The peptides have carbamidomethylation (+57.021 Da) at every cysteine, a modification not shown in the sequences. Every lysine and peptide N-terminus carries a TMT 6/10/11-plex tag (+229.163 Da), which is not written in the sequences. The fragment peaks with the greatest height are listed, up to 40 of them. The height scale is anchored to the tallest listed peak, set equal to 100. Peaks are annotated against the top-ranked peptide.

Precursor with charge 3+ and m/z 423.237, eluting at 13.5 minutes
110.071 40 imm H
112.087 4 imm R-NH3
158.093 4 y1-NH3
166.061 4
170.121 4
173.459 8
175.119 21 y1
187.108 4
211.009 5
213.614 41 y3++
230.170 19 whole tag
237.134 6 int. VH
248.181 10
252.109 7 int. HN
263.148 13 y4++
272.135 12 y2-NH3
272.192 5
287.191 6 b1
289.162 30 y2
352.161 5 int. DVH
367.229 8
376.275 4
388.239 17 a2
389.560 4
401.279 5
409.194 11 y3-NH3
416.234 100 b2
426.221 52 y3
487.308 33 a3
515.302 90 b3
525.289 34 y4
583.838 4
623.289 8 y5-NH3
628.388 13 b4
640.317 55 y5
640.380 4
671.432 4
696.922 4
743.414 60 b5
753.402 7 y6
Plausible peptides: {"GEVIDVHNR": "99%"}
Modified residues: only the fixed ones | Chemical formula: C51[13C]4H91N16[15N]O17 | Intensity explained: 90% | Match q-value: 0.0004 | Observed mass: 1266.689 Da | Order taken from the database: none

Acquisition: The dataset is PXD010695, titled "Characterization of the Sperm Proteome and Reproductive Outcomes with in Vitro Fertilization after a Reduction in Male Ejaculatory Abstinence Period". The sample is from Homo sapiens. Recorded for this sample: material: sperm from semen; clinical group: normal. Peptides were generated by digestion with trypsin. Fragmentation was carried out by HCD, with Orbitrap Fusion as the instrument.